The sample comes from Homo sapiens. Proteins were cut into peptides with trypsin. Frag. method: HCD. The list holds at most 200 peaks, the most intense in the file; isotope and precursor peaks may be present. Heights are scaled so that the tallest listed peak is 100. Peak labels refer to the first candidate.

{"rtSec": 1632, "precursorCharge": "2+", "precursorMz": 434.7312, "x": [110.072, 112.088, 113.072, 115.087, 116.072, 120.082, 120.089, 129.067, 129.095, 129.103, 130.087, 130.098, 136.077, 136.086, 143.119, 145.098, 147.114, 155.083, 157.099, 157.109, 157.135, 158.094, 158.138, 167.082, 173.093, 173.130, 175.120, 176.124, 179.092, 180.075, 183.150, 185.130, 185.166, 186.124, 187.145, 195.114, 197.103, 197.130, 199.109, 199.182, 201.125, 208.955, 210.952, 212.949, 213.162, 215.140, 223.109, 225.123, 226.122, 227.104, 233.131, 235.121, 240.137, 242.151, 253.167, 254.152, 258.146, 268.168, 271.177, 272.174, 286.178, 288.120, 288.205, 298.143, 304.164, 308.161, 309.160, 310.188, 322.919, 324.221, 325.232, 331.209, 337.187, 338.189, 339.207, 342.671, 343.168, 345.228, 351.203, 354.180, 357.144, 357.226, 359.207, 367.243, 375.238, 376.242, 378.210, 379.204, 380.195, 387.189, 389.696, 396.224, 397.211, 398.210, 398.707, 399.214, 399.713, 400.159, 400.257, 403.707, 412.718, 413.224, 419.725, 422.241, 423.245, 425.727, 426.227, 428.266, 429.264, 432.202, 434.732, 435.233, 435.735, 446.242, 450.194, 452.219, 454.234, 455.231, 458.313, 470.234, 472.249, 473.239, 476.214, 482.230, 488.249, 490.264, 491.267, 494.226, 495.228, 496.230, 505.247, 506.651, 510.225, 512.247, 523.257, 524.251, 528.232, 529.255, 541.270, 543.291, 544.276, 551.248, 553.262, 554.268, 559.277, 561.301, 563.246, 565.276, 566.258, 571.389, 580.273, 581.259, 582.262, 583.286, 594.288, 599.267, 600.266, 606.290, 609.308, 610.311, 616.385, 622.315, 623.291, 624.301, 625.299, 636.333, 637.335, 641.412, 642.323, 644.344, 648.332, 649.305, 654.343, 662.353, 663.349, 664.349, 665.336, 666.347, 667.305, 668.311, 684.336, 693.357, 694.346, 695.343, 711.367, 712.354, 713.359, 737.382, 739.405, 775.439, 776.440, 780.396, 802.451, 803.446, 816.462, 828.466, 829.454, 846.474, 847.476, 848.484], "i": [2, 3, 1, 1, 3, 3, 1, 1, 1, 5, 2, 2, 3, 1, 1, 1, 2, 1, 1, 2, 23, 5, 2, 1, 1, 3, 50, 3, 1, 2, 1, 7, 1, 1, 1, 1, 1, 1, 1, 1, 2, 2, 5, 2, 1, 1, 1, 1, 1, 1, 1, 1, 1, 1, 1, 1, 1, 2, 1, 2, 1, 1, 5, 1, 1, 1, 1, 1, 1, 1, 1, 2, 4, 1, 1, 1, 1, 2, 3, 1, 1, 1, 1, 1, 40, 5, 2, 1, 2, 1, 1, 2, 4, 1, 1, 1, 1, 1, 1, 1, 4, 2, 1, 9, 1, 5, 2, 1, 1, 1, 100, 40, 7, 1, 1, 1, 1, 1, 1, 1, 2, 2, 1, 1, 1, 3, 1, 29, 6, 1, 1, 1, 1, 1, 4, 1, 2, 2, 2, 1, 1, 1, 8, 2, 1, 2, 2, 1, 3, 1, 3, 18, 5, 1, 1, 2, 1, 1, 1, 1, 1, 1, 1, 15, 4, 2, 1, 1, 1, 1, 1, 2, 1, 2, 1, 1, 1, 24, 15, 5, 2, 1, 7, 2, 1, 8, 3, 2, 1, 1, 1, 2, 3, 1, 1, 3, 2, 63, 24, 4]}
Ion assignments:
immonium R-NH3	112.088
immonium Y	136.077
y1-H2O	157.109
y1-NH3	158.094
y1	175.120
y1 isotope	176.124
precursor-H2O++	425.727
precursor-H2O++ isotope	426.227
precursor++	434.732
precursor++ isotope	435.233
precursor++ 2nd isotope	435.735
a5	666.347
b5	694.346
b5 isotope	695.343
y5	712.354
y5 isotope	713.359
Sequence: RMSYRR - 0.40